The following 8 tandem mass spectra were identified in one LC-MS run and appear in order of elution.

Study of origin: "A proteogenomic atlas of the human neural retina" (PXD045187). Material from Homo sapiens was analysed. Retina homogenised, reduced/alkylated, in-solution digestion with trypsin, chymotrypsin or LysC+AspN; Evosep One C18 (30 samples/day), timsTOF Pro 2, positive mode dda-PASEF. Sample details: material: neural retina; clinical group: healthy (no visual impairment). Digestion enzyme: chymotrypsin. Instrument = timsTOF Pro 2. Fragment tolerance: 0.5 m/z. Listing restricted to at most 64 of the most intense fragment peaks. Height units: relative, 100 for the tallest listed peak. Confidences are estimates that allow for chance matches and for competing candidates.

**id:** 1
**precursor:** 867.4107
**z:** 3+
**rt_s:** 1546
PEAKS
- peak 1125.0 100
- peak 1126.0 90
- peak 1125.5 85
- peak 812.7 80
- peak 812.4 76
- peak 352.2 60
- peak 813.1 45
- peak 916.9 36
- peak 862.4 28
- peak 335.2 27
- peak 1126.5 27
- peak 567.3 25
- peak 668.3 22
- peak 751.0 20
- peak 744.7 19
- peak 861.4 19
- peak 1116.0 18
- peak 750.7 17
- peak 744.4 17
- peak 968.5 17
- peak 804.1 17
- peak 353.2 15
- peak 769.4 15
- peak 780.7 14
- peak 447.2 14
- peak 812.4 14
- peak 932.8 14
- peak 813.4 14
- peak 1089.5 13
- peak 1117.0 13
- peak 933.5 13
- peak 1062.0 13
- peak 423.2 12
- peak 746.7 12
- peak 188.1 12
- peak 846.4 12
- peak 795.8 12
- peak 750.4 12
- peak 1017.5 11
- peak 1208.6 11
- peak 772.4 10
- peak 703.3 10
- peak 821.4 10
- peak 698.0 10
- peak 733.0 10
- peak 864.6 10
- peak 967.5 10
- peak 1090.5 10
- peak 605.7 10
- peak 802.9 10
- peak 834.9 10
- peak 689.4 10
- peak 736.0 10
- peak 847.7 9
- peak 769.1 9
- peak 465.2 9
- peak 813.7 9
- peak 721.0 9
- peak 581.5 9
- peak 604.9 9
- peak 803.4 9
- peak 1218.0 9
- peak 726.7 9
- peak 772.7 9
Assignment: KSAC[+57.0215]KEDIPSEKSEEITTGSAWF
Chance of being right: 90%
Not ruled out: -
PTMs: carbamidomethylation on C4; Calculated mass: 2599.2112 Da; Source protein: Astrocytic phosphoprotein PEA-15 (PEA15, Q15121); Position in protein: 24-46
Fragment ions:
mz,ion
188.1,a2+
352.2,y2+
353.2,y2+ M+1
423.2,y3+
447.2,b4+
567.3,y5+
668.3,y6+
769.4,y7+
795.8,y21+++ or b14++
812.7,b22+++
834.9,y15++
861.4,p-H2O+++
967.5,b17++
1017.5,b18++
1089.5,b20++
1116.0,b21-H2O++
1125.0,b21++
1218.0,b22++

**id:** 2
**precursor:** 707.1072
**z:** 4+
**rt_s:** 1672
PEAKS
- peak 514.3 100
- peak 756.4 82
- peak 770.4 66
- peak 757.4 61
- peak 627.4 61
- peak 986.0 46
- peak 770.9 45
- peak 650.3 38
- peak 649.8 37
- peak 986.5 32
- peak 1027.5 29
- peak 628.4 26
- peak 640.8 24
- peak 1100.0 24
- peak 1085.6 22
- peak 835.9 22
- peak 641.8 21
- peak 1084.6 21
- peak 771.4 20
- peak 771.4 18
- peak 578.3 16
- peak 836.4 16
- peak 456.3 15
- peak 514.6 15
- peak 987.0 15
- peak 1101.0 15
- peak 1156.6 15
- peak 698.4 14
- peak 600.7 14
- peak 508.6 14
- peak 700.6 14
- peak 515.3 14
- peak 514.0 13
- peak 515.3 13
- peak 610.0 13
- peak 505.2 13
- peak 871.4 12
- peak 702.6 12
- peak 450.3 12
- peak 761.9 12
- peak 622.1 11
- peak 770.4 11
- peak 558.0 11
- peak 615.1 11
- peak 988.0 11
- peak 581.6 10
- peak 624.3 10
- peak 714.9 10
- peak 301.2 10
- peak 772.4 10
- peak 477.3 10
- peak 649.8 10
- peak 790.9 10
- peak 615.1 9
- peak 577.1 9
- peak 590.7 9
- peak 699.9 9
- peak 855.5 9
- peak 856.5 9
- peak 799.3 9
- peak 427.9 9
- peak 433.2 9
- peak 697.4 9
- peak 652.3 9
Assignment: RLPKNETDESQIQMAGGDVELPREL
Chance of being right: 90%
Not ruled out: -
PTMs: none; Calculated mass: 2824.4025 Da; Source protein: Complexin-3 (CPLX3, Q8WVH0); Position in protein: 81-105
Fragment ions:
mz,ion
514.3,y4+
578.3,y11++
627.4,y5+
628.4,y5+ M+1
649.8,b11++
697.4,b12-H2O++
702.6,p-H2O++++
756.4,y6+
770.4,b13++
835.9,b14++
855.5,y7+
871.4,b15++
986.0,b18++
1027.5,y9+
1084.6,y10+
1100.0,b20++ or y20-H2O++
1156.6,b21++

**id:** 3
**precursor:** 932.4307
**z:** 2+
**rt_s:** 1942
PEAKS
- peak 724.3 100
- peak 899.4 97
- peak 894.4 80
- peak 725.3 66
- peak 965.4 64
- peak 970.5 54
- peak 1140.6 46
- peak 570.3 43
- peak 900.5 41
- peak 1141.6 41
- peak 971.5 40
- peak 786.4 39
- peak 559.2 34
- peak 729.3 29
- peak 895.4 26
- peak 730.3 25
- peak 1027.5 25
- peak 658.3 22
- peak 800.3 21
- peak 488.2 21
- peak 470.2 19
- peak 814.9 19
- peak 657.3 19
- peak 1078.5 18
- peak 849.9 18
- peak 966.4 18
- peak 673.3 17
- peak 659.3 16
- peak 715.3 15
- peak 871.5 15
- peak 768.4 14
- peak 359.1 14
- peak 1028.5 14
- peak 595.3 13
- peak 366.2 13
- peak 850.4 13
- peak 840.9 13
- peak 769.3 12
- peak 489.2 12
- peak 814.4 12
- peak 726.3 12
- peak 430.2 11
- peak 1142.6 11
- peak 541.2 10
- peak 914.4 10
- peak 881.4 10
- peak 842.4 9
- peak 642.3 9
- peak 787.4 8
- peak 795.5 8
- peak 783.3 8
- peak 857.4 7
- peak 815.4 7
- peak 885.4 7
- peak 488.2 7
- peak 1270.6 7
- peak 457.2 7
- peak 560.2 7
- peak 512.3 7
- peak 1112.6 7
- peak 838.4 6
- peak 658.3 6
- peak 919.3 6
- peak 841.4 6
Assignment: LAQQESEIAGIENDEAF
Chance of being right: 99%
Not ruled out: -
PTMs: none; Calculated mass: 1862.8534 Da; Source protein: Clathrin light chain A (CLTA, P09496); Position in protein: 36-52
Fragment ions:
mz,ion
366.2,y3+
570.3,b5+
595.3,y5+
657.3,b6+
724.3,y6+
768.4,b7-H2O+
786.4,b7+
787.4,b7+ M+1
871.5,a8+
881.4,b8-H2O+
894.4,y8+
895.4,y8+ M+1
899.4,b8+
900.5,b8+ M+1
965.4,y9+
966.4,y9+ M+1
970.5,b9+
971.5,b9+ M+1
1027.5,b10+
1028.5,b10+ M+1
1078.5,y10+
1112.6,a11+
1140.6,b11+
1141.6,b11+ M+1

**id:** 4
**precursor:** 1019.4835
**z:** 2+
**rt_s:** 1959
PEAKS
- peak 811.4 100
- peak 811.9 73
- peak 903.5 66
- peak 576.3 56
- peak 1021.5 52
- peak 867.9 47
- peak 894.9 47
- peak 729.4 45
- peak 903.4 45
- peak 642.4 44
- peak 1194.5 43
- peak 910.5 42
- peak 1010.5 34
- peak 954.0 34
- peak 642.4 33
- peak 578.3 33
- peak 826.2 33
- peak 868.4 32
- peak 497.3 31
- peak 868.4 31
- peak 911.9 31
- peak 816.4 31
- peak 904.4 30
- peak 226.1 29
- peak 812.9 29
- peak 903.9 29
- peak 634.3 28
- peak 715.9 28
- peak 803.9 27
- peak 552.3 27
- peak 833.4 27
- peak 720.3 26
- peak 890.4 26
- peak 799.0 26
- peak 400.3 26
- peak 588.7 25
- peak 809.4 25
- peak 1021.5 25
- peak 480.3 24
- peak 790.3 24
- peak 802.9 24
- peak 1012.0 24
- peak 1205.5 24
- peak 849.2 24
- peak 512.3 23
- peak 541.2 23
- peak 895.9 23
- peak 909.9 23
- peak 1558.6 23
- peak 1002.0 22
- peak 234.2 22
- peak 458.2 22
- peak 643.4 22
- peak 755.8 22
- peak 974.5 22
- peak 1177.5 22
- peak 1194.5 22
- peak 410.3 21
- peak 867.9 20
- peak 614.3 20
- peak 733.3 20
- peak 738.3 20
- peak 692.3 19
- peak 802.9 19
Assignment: SNVSSTGSIDM[+15.9949]VDSPQLATL
Chance of being right: 90%
Not ruled out: -
PTMs: oxidation on M11; Calculated mass: 2036.9572 Da; Source protein: Microtubule-associated protein tau (MAPT, P10636); Position in protein: 726-745
Fragment ions:
mz,ion
400.3,y4-NH3+
458.2,b5-NH3+
576.3,b6+
642.4,y6+
692.3,a8+
720.3,b8+
729.4,y7+
816.4,b9-NH3+
833.4,b9+
1010.5,p-H2O++
1177.5,b12-NH3+
1194.5,b12+
1205.5,y11+

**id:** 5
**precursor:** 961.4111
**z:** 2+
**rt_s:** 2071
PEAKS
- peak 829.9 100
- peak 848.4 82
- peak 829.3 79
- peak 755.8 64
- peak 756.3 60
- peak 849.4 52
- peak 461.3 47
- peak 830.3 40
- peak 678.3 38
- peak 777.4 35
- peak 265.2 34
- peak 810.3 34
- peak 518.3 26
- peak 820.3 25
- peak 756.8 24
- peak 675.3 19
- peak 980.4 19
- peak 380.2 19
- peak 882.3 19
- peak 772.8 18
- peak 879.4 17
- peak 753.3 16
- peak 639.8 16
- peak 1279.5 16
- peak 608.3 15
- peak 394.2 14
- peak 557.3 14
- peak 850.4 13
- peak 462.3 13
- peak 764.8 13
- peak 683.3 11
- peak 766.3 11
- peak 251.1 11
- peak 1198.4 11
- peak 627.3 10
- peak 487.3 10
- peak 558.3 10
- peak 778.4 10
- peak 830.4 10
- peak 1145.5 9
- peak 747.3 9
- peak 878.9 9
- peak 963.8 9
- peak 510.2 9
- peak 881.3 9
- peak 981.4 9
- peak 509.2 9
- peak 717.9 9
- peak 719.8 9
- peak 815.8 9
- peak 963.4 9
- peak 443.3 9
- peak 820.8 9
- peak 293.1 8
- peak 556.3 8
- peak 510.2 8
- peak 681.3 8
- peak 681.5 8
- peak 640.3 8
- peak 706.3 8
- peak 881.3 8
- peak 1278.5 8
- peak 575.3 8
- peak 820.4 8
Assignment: IM[+15.9949]TVGC[+57.0215]VAGDEESYEVF
Chance of being right: 99%
Not ruled out: -
PTMs: oxidation on M2 and carbamidomethylation on C6; Calculated mass: 1920.8121 Da
Fragment ions:
mz,ion
265.2,y2+
394.2,y3+
443.3,b4-H2O+
461.3,b4+
462.3,b4+ M+1
518.3,b5+
557.3,y4+
575.3,b11++
678.3,b6+
777.4,b7+
778.4,b7+ M+1
820.4,a8+
848.4,b8+
849.4,b8+ M+1
1145.5,y10+
1278.5,b12+

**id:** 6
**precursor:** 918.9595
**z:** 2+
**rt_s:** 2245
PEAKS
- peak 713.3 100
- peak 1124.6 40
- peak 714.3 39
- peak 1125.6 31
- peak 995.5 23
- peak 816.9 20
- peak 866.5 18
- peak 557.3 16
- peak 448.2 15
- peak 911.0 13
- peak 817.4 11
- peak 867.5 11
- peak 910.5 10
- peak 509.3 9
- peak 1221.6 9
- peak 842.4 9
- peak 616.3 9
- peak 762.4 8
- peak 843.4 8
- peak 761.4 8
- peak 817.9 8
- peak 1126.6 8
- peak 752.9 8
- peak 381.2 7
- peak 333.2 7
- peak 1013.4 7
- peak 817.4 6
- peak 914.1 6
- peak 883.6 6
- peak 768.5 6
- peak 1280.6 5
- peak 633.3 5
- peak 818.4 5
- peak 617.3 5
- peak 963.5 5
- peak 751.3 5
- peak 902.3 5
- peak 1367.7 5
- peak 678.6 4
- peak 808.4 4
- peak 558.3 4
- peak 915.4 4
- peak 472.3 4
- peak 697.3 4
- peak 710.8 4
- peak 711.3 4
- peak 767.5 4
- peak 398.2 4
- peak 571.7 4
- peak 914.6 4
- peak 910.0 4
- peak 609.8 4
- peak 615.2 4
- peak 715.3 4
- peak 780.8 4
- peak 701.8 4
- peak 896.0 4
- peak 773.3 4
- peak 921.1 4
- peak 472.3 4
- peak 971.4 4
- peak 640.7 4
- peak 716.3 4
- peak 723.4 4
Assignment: KLWEPLVEEPPADQW
Chance of being right: 99%
Not ruled out: -
PTMs: none; Calculated mass: 1835.9094 Da; Source protein: NADH dehydrogenase [ubiquinone] 1 alpha subcomplex subunit 5 (NDUFA5, Q16718); Position in protein: 98-112
Fragment ions:
mz,ion
333.2,y2+
448.2,y3+
557.3,b4+
558.3,b4+ M+1
616.3,y5+
713.3,y6+
714.3,y6+ M+1
767.5,b6+
816.9,b14++
842.4,y7+
866.5,b7+
867.5,b7+ M+1
910.0,p-H2O++
971.4,y8+
995.5,b8+
1124.6,b9+
1125.6,b9+ M+1
1221.6,b10+
1280.6,y11+

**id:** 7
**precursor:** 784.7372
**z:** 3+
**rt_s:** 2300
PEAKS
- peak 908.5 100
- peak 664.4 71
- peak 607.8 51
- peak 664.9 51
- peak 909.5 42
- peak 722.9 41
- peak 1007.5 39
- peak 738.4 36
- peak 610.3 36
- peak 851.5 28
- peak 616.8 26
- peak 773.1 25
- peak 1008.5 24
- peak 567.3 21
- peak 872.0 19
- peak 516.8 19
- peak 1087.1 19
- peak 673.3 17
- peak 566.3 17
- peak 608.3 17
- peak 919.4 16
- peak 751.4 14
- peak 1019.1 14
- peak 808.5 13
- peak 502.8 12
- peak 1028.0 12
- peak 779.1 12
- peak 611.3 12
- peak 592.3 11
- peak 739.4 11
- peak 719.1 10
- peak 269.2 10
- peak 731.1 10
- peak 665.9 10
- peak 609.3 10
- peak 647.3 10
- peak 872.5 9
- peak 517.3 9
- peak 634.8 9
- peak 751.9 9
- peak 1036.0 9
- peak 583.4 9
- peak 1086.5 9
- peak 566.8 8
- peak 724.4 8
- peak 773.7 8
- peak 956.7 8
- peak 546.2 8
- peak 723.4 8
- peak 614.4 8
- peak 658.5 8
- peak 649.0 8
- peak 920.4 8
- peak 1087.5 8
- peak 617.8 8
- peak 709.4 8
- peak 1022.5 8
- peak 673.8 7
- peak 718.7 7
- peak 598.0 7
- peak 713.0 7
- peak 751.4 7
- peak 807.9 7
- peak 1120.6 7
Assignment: DAKEASMEGIVTIVGLKPETTY
Chance of being right: 99%
Not ruled out: -
PTMs: none; Calculated mass: 2351.1930 Da; Source protein: Neural cell adhesion molecule 1 (NCAM1, P13591); Position in protein: 561-582
Fragment ions:
mz,ion
516.8,b10++
566.3,b11++
592.3,y5-H2O+
607.8,b12-H2O++
610.3,y5+
616.8,b12++
664.4,b13-H2O++
673.3,b13++
722.9,b14++
738.4,y6+
739.4,y6+ M+1
751.4,b15++
779.1,p-H2O+++
807.9,b16++
851.5,y7+
872.0,b17++
908.5,y8+
909.5,y8+ M+1
919.4,b9+
920.4,b9+ M+1
1007.5,y9+
1008.5,y9+ M+1
1036.0,b20++
1086.5,b21++
1120.6,y10+

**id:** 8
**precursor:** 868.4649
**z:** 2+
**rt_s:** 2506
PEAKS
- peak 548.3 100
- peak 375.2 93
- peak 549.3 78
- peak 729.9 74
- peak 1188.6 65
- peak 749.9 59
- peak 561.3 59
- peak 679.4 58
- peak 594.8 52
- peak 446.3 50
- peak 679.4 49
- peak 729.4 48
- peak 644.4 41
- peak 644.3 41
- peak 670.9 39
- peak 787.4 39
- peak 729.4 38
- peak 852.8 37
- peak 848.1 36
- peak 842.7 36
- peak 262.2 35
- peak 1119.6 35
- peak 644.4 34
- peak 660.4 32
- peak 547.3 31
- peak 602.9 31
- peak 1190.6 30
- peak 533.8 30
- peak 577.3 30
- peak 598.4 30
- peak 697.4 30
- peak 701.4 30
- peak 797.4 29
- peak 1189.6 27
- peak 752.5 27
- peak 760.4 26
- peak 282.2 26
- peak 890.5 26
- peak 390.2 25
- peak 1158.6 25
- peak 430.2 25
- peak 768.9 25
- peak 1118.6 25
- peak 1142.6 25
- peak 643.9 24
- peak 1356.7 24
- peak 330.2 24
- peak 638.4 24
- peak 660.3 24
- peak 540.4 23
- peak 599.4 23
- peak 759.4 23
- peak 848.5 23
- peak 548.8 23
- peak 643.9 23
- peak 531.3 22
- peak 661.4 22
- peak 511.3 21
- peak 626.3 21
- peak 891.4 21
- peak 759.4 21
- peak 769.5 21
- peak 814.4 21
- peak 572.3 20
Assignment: NFIADVVEKTAPAVVY
Chance of being right: 99%
Not ruled out: -
PTMs: none; Calculated mass: 1734.9192 Da; Source protein: Serine protease HTRA2, mitochondrial (HTRA2, O43464); Position in protein: 148-163
Fragment ions:
mz,ion
262.2,b2+
375.2,b3+
446.3,b4+
531.3,y5-NH3+
548.3,y5+
561.3,b5+
594.8,b11++
660.4,b6+
759.4,b7+
848.5,y8+
1188.6,b11+
1189.6,b11+ M+1
1356.7,b13+